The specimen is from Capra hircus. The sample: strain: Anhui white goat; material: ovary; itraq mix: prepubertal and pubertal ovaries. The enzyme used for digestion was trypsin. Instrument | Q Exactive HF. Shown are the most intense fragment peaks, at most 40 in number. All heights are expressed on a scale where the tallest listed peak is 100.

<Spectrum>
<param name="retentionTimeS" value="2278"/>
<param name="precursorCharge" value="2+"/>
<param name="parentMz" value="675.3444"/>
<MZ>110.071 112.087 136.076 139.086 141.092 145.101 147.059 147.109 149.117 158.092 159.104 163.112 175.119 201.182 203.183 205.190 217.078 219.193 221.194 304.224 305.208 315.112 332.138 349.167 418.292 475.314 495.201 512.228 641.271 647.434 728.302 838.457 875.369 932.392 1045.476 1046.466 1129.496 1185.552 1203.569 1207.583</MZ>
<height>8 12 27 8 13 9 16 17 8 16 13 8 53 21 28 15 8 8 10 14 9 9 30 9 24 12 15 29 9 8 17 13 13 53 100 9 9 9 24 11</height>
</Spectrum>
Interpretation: (itraq8)-LGFSEYC(pam)R
Confidence: probable, 90%
Next best: -
Modifications: an iTRAQ 8-plex tag on the N-terminus and propionamide on C7
Theoretical neutral mass: 1348.6752 Da
Error: -0.7 ppm
Intensity explained: 46%
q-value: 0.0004
Precursor neutral mass: 1348.674 Da
Peaks accounted for: [(175.119, "y1"), (349.167, "y2"), (512.228, "y3"), (641.271, "y4"), (728.302, "y5"), (875.369, "y6"), (932.392, "y7"), (418.292, "b1"), (475.314, "b2"), (838.457, "b5"), (158.092, "y1-NH3"), (332.138, "y2-NH3"), (495.201, "y3-NH3"), (112.087, "imm R-NH3"), (136.076, "imm Y")]